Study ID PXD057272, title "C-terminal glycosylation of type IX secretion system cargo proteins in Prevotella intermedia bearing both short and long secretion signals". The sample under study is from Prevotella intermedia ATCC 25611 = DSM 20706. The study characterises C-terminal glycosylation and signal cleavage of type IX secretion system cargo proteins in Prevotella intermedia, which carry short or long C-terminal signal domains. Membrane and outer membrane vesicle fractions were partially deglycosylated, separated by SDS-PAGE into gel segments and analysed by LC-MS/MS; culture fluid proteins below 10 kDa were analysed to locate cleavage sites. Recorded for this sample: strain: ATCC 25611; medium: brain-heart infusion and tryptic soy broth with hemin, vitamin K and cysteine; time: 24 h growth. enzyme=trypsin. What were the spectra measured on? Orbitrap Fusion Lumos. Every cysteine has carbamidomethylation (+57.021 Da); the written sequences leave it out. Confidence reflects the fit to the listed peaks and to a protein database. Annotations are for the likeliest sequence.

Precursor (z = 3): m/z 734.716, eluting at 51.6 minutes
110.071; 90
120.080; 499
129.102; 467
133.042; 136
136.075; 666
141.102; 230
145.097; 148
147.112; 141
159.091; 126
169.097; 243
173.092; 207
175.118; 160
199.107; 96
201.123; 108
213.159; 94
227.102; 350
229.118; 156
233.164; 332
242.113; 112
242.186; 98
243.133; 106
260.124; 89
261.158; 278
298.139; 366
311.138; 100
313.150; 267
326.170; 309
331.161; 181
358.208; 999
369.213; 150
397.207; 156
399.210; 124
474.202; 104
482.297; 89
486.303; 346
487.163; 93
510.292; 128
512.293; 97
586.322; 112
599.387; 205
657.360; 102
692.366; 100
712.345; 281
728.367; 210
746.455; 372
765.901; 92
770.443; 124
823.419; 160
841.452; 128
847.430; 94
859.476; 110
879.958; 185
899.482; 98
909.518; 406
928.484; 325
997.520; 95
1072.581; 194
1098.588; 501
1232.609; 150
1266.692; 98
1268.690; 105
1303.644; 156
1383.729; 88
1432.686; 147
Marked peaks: 175.118 y1 | 399.210 y3 | 512.293 y4 | 728.367 y6 | 841.452 y7 | 928.484 y8 | 1098.588 y10 | 1268.690 y12 | 1383.729 y13 | 692.366 y13^2 | 765.901 y14^2 | 823.419 y15^2 | 879.958 y16^2 | 173.092 b2 | 260.124 b3 | 331.161 b4 | 242.113 b3-H2O | 313.150 b4-H2O | 145.097 a2 | 110.071 immonium H | 120.080 immonium F
Call: TASAILDFN[Deamidated]GIGLSLSEISHR
Assignment confidence: high
PTMs: deamidation on N9 | Monoisotopic mass: 2201.1328 Da | Bond coverage: 15 of 20 | From protein: Phosphoserine aminotransferase (serC, A0A2D3L5L3) | Position in protein: 21-41 | Species: Prevotella intermedia | Measured neutral mass: 2201.126 Da | Residues the ladder does not order: T1-A2, G10-I11, G12-L13, S16-E17, S19-H20